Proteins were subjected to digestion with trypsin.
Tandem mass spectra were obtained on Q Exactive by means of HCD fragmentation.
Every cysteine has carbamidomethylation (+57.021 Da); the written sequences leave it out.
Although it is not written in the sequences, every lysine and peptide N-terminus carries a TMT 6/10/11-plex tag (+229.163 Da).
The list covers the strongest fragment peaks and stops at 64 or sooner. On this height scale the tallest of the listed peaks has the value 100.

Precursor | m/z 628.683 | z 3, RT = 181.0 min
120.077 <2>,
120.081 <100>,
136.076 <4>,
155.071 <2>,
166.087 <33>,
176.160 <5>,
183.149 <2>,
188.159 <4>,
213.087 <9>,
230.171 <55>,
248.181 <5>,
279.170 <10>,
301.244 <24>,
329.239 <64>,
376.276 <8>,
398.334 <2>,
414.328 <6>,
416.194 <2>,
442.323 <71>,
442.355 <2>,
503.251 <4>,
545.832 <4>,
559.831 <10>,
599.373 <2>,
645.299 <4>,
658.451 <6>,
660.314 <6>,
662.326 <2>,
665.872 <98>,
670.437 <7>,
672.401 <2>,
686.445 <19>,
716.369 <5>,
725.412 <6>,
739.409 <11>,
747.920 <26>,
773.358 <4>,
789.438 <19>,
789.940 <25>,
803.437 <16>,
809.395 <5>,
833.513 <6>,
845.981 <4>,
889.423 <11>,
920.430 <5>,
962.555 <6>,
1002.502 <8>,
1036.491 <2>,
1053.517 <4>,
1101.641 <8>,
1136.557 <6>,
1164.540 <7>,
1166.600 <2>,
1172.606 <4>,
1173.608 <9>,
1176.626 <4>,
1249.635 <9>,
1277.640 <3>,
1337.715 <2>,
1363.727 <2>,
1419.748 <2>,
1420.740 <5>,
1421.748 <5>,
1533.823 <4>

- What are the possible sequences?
  * VLPFFERPDFQLF (prob. 99%)

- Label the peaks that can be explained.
  * 120.081 = immonium F
* 665.872 = b9 2+
* 442.323 = b2
* 329.239 = b1
* 230.171 = whole tag
* 166.087 = y1
* 301.244 = a1
* 686.445 = b4
* 803.437 = b11 2+
* 739.409 = b10 2+
* 559.831 = b7 2+
* 279.170 = y2
* 213.087 = int(PD)
* 1101.641 = b7-NH3
* 414.328 = a2
* 962.555 = b6
* 658.451 = a4
* 833.513 = b5

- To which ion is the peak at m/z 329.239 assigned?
  m/z 329.239 represents b1, namely the first residue (V), charge 1+.

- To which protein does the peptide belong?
  ERO1-like protein alpha (ERO1A, Q96HE7), residues 318 to 330.

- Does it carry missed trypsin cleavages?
  None were missed.